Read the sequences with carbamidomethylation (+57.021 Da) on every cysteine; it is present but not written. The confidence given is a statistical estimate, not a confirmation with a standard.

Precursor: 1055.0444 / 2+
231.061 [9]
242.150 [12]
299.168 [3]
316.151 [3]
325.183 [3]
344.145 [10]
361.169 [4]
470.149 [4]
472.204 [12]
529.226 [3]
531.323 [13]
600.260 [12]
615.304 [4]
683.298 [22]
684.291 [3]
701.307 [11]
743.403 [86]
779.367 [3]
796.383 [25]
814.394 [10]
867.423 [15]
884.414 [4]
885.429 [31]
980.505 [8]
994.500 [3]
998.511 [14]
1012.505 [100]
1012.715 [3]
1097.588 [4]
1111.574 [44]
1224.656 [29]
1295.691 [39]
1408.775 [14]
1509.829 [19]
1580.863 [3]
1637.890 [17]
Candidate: N[Deamidated]DLQGATLAIVPGDPDRVEK 99%
Molecular formula: C90H149N25O33
Calculated mass: 2108.0750 Da
Explained intensity: 95%
Bond coverage: 12 of 19
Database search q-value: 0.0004
From protein: Uridine phosphorylase (udp, P12758)
Precursor neutral mass: 2108.074 Da
Ions assigned: 231.061: b2, 242.150: int. LQ, 316.151: a3, 344.145: b3, 472.204: b4, 529.226: b5, 531.323: y4, 600.260: b6, 683.298: b7-H2O, 684.291: b7-NH3, 701.307: b7, 743.403: y6, 796.383: b8-H2O, 814.394: b8, 867.423: b9-H2O, 885.429: b9, 980.505: b10-H2O, 994.500: y9-H2O, 998.511: b10, 1012.505: y9, 1097.588: b11, 1111.574: y10, 1224.656: y11, 1295.691: y12, 1408.775: y13, 1509.829: y14, 1580.863: y15, 1637.890: y16

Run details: The sample originates from Escherichia coli. SLS lysis with heat and sonication, reduction, alkylation, trypsin digestion, C18 cleanup; pooled peptides split into 6 high-pH fractions for library; nanoLC C18 on Q Exactive Plus, DDA top10 for library, DIA 19 windows for samples. Conditions of this sample: run type: fraction series; material: cells; pool: peptides of all growth temperatures (37°C and 42°C); extract: high pH reversed-phase peptide fraction. Protease for the digest: trypsin.